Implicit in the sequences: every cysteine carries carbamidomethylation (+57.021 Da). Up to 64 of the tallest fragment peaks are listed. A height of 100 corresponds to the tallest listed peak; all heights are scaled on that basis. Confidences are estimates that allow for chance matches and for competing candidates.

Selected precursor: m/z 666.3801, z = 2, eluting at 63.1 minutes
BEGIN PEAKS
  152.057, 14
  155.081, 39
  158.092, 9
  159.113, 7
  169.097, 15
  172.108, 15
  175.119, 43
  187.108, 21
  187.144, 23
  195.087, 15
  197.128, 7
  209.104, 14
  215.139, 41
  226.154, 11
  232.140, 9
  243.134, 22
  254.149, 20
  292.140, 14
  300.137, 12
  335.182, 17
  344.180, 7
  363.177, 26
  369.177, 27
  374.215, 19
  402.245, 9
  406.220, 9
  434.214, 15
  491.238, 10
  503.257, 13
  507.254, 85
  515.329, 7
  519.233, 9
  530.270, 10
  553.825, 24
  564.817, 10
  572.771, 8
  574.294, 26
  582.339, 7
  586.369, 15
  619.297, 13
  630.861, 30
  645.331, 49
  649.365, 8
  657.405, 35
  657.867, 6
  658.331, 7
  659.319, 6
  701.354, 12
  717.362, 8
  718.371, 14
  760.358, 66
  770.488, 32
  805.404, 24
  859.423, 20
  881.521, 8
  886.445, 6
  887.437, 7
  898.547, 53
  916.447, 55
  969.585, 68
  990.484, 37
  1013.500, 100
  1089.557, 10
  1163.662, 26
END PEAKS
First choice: APGHAQLAALGVAR
Confidence: 0.99
Molecular formula: C58H98N20O16
Calculated monoisotopic mass: 1330.7470 Da
Share of listed intensity explained: 35%
Protein match: Uncharacterized protein (SPO3312, Q5LNA0)
Position in protein: 217-230
Taxon: Ruegeria pomeroyi
Order not shown by the fragments: G11-A13
Matched peaks:
- y1-NH3, 158.09
- b2, 169.10
- y1, 175.12
- int PGH, 292.14
- a4, 335.18
- b4, 363.18
- y4, 402.25
- a5, 406.22
- b5, 434.21
- int PGHAQ, 491.24
- y5, 515.33
- y11^2, 553.83
- y12^2, 582.34
- y6, 586.37
- y13^2, 630.86
- y7, 657.41
- p-NH3^2, 657.87
- b7-NH3, 658.33
- y8, 770.49
- y9-NH3, 881.52
- y9, 898.55
- y10, 969.59
- y12, 1163.66
Probably mixed in: VSMPGVDAAEAQR/2 at m/z 665.82, with b2 187.11, y3 374.22, y4 503.26, y5 574.29, y6 645.33, y7 760.36, y8 859.42, y9 916.45, y10 1013.50

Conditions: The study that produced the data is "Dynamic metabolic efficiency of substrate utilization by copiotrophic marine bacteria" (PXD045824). Species in the dataset: Alteromonas macleodii and Ruegeria pomeroyi DSS-3. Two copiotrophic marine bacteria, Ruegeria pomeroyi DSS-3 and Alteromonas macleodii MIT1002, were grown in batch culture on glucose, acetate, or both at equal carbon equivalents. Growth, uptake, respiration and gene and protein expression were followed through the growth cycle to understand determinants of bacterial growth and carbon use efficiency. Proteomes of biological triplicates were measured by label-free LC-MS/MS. The sample: strain: DSS-3; material: cells; medium: glucose + acetate. Digestion enzyme: trypsin. MS instrument: Orbitrap Fusion.